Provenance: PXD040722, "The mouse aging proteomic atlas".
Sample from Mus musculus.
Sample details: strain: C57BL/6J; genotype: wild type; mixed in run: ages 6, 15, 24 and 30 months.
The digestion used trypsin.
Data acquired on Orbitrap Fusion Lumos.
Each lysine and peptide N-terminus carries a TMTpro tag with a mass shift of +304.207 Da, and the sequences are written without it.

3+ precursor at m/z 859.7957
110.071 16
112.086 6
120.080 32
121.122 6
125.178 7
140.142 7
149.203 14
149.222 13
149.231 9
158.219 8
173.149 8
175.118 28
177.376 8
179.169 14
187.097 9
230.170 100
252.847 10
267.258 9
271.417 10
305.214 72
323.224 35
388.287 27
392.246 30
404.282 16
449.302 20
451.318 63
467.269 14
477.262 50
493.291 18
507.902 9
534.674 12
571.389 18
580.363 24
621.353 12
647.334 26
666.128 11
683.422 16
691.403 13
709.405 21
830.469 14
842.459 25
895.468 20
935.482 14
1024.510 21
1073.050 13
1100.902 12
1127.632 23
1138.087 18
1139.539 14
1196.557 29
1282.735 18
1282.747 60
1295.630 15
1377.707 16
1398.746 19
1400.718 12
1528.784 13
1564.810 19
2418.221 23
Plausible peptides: {"STLKEDVGDEGEEEK": "99%"}
Calculated mass: 2576.3639 Da
Matched intensity: 33%
Bond coverage: 10 of 14
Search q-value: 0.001
Precursor neutral mass: 2576.365 Da
Residues the ladder does not order: L3-D6, G11-E12
Peak annotations: 305.214 (tag ion), 451.318 (y1), 1282.747 (b6), 392.246 (b1), 1196.557 (y8), 580.363 (y2), 709.405 (y3), 1024.510 (y6), 895.468 (y5), 493.291 (b2), 1295.630 (y9), 1139.539 (y7), 691.403 (b7(2+))